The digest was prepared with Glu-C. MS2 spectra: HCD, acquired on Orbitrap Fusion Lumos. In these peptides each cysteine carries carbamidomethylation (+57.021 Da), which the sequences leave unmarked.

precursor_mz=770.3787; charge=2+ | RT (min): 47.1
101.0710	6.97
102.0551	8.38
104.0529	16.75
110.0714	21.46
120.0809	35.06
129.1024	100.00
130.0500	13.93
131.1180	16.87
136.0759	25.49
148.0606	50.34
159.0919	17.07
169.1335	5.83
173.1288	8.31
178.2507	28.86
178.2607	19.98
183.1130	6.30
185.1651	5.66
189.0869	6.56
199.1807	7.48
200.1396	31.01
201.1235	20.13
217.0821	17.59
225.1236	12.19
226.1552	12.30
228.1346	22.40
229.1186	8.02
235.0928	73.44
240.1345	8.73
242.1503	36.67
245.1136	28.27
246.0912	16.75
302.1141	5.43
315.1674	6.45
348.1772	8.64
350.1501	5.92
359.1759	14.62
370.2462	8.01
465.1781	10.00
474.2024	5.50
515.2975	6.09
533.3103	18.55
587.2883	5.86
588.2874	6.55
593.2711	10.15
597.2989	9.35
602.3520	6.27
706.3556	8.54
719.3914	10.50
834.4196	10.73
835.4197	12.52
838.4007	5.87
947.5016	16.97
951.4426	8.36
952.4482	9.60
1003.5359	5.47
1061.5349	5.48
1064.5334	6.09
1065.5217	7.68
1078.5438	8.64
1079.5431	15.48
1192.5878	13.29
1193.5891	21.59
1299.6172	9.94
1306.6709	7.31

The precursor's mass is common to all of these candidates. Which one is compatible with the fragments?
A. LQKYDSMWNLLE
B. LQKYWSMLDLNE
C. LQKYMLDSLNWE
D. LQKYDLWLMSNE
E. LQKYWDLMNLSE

(E)

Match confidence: 0.99
Fragment assignments:
- 148.0606: y1
- 235.0928: y2
- 348.1772: y3
- 706.3556: y6
- 242.1503: b2
- 370.2462: b3
- 533.3103: b4
- 719.3914: b5
- 834.4196: b6
- 947.5016: b7
- 1078.5438: b8
- 1192.5878: b9
- 130.0500: y1-H2O
- 217.0821: y2-H2O
- 225.1236: b2-NH3
- 515.2975: b4-H2O
- 588.2874: b9-NH3^2
- 315.1674: internal NLS
- 359.1759: internal LMN
- 465.1781: internal YWD
- 474.2024: internal DLMN
- 593.2711: internal KYWD
- 101.0710: Q immonium
- 102.0551: E immonium
- 104.0529: M immonium
- 136.0759: Y immonium
- 159.0919: W immonium